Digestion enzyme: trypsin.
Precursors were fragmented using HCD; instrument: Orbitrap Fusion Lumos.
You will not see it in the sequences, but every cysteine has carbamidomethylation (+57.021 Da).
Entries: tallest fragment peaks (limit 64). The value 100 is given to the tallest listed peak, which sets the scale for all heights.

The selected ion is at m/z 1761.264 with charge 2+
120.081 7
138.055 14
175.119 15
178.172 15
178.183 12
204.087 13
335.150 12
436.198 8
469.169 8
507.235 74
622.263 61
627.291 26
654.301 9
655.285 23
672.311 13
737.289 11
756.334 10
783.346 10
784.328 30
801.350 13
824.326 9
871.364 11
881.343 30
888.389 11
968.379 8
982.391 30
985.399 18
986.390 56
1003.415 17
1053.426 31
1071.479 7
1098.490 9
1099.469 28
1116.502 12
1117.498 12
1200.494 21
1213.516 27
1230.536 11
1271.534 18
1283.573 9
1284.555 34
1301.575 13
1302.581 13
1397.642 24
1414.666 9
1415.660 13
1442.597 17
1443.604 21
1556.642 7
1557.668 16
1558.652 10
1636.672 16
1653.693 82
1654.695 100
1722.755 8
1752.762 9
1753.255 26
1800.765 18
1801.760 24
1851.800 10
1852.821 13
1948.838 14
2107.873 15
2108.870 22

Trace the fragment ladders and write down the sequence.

Charge 2+ and m/z 1761.264 put the neutral mass of the precursor at 3520.513 Da.

y-ion ladder, read starting at the C-terminus, from H2O plus a proton (19.018):
y1 175.119: +156.101 = R
y2 335.150: +160.031 = C(+57.02)
y3 436.198: +101.048 = T
y4 507.235: +71.037 = A
y5 622.263: +115.028 = D
y6 737.289: +115.026 = D
y7 824.326: +87.037 = S
y8 881.343: +57.017 = G
y9 982.391: +101.048 = T
y10 1053.426: +71.035 = A
y11 1200.494: +147.068 = F
y12 1271.534: +71.040 = A
y14 1442.597: +171.063 = a gap consistent with G + N
y15 1556.642: +114.045 = N
y16 1653.693: +97.051 = P
y17 1800.765: +147.072 = F
y19 2107.873: +307.108 = a gap consistent with C(+57.02) + F
Subtract the last y ion from the whole peptide (MH+): 1413.65 = an unresolved gap

b series, read from the N-terminus, starting from a proton (1.007):
b 672.311: +671.304 = an unresolved gap
b 801.350: +129.039 = E
b 888.389: +87.039 = S
b 1003.415: +115.026 = D
b 1116.502: +113.087 = L/I
b 1230.536: +114.034 = N
b 1301.575: +71.039 = A
b 1414.666: +113.091 = L/I

Reading, N- to C-terminus: [gap 671.304]ESDLNAL[gap 307.108]FPN[gap 171.063]AFATGSDDATCR (unresolved stretches are given as masses). Read L as L or I.

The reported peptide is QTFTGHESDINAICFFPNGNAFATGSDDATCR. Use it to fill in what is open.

671.304 = QTFTGH (calculated 671.303)
307.108 = C(cam)F (calculated 307.099)
171.063 = GN (calculated 171.064)
Total: 3520.505 Da calculated, 3520.513 Da from the precursor.

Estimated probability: 99%
Ions assigned: 120.081 (imm(F)), 175.119 (y1), 335.150 (y2), 436.198 (y3), 469.169 (int(HESD)), 507.235 (y4), 622.263 (y5), 654.301 (b6-H2O), 655.285 (b6-NH3), 672.311 (b6), 737.289 (y6), 783.346 (b7-H2O), 784.328 (b7-NH3), 801.350 (b7), 824.326 (y7), 871.364 (b8-NH3), 881.343 (y8), 888.389 (b8), 982.391 (y9), 985.399 (b9-H2O), 986.390 (b9-NH3), 1003.415 (b9), 1053.426 (y10), 1098.490 (b10-H2O), 1099.469 (b10-NH3), 1116.502 (b10), 1117.498 (b10 isotope), 1200.494 (y11), 1213.516 (b11-NH3), 1230.536 (b11), 1271.534 (y12), 1283.573 (b12-H2O), 1284.555 (b12-NH3), 1301.575 (b12), 1302.581 (b12 isotope), 1397.642 (b13-NH3), 1414.666 (b13), 1415.660 (b13 isotope), 1442.597 (y14), 1443.604 (y14 isotope), 1556.642 (y15), 1557.668 (b14-NH3), 1636.672 (y16-NH3), 1653.693 (y16), 1654.695 (y16 isotope), 1752.762 (precursor-NH3++), 1753.255 (precursor-NH3++ isotope), 1800.765 (y17), 1801.760 (y17 isotope), 1851.800 (b16-NH3), 2107.873 (y19), 2108.870 (y19 isotope)